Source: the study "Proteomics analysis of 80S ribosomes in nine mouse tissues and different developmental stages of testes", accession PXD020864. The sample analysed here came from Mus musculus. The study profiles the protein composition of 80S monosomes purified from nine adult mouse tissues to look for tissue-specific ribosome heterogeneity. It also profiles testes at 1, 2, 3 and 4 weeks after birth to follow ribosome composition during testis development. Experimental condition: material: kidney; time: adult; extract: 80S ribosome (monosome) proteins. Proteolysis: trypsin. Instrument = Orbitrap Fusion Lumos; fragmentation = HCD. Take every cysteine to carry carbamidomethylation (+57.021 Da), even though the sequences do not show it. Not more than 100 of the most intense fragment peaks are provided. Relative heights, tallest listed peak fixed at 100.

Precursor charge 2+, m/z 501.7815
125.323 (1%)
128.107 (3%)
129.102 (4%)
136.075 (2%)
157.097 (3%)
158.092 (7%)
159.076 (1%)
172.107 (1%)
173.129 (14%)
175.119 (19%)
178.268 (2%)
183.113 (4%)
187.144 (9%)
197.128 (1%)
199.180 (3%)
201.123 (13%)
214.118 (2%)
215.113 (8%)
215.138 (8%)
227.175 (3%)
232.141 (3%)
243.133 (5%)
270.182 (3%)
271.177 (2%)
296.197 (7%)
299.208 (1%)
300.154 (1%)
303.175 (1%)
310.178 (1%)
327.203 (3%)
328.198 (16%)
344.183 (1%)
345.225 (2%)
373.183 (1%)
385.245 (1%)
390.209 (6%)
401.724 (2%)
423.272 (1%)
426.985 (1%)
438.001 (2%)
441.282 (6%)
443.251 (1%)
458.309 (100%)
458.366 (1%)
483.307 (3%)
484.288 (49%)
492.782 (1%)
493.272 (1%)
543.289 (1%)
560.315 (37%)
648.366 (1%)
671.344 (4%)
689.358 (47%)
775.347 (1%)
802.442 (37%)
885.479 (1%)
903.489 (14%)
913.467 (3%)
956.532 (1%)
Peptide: VTIEGLSQR
P(correct): 99%
PTMs: none; Monoisotopic mass: 1001.5506 Da; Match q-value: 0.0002; From protein: Threonine synthase-like 2 (Thnsl2, Q80W22); Location: 465-473; Organism: Mus musculus; Precursor neutral mass: 1001.548 Da
Fragment annotation:
158.092  y1-NH3+
173.129  a2+
175.119  y1+
183.113  b2-H2O+
187.144  internal TI-CO
197.128  internal TI-H2O
201.123  b2+
215.138  internal TI
243.133  internal IE
296.197  b3-H2O+
300.154  internal IEG
303.175  y2+
344.183  internal TIE
373.183  y3-NH3+
390.209  y3+
401.724  y7++
443.251  b4+
492.782  p-H2O++
493.272  p-NH3++
543.289  y5-NH3+
560.315  y5+
671.344  y6-H2O+
689.358  y6+
802.442  y7+
885.479  y8-H2O+
903.489  y8+